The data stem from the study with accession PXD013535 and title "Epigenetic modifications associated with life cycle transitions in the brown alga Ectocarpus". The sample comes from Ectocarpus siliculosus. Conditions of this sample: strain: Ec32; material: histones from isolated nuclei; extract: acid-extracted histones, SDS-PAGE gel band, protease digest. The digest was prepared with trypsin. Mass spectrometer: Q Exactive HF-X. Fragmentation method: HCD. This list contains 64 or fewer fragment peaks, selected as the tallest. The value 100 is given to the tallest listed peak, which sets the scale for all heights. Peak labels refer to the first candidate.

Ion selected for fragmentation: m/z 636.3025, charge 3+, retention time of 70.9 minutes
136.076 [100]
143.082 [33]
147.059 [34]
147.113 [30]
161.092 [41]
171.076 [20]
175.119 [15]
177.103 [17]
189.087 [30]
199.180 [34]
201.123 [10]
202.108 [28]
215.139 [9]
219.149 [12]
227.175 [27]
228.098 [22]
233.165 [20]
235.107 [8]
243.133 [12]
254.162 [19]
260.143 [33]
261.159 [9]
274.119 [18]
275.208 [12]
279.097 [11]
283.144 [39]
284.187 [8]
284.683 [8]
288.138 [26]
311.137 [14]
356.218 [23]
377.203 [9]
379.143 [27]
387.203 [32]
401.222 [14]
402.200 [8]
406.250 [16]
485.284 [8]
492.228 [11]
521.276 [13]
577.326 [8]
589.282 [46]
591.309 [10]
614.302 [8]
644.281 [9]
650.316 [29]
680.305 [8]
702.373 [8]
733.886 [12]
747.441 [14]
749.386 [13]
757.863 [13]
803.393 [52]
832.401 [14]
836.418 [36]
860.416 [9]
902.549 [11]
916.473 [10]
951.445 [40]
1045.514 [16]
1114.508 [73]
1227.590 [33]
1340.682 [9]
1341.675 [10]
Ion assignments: Imm-Y 136.076; y1 147.113; a2 161.092; b2-H2O 171.076; b2 189.087; LI-CO internal 199.180; LI internal 227.175; b3-H2O 228.098; MK internal 260.143; y2 275.208; YD internal 279.097; C(pam)L internal 288.138; GFC(pam) internal 379.143; C(pam)LI internal 401.222; y3 406.250; GFC(pam)L internal 492.228; y4 521.276; y10^2 614.302; y5 650.316; b6 680.305; y6 749.386; y12^2 757.863; y7 836.418; y8 951.445; y9 1114.508; y10 1227.590; y11 1340.682; y11 isotope 1341.675
Proposed sequence: STGFC(pam)LIYDSVEDMKK (fairly confident, 90%)
Mods: propionamide on C5
Error: +0.2 ppm
Explained intensity: 55%
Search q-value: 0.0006
Protein match: 40S ribosomal protein S24 (Esi_0002_0192, D7FQ68)
Residues: 70-85
Stretches of unproven order: S1-T2, G3-F4